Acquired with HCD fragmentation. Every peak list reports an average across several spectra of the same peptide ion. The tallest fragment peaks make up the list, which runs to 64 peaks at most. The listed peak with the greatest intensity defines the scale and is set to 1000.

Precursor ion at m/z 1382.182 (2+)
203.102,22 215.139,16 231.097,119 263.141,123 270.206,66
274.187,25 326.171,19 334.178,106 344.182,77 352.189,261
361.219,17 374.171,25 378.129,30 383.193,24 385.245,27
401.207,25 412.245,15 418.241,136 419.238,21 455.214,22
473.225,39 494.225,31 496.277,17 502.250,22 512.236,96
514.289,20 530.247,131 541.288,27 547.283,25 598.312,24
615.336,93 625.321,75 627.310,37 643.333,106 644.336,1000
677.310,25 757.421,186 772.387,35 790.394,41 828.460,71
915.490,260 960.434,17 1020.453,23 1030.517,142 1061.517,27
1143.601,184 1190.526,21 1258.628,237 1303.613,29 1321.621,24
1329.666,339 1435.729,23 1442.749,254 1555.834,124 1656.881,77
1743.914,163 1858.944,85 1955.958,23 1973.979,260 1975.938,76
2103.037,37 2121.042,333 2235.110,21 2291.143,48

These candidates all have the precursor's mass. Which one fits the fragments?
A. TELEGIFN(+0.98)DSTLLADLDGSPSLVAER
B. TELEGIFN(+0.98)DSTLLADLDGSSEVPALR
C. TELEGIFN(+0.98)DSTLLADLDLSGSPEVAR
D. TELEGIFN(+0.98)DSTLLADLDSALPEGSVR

TELEGIFN(+0.98)DSTLLADLDSALPEGSVR, labeled D. b and y ions matched in the spectrum: 21 for A, 21 for B, 21 for C and 28 for D.

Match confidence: very strong
Matched peaks: a2 = 203.102, internal TL = 215.139, b2 = 231.097, y2 = 274.187, b3-H2O = 326.171, b3 = 344.182, y3 = 361.219, internal FN(+0.98)D = 378.129, y4 = 418.241, y4 isotope = 419.238, b4-H2O = 455.214, b4 = 473.225, a5 = 502.250, b5-H2O = 512.236, b5 = 530.247, y5 = 547.283, a6 = 615.336, b6-H2O = 625.321, y6-NH3 = 627.310, b6 = 643.333, y6 = 644.336, y7 = 757.421, b7-H2O = 772.387, b7 = 790.394, y8 = 828.460, y9 = 915.490, b9 = 1020.453, y10 = 1030.517, y11 = 1143.601, b11-H2O = 1190.526, y12 = 1258.628, b12-H2O = 1303.613, b12 = 1321.621, y13 = 1329.666, y14 = 1442.749, y15 = 1555.834, y16 = 1656.881, y17 = 1743.914, y18 = 1858.944, y19-H2O = 1955.958, y19 = 1973.979, y20 = 2121.042, y22 = 2291.143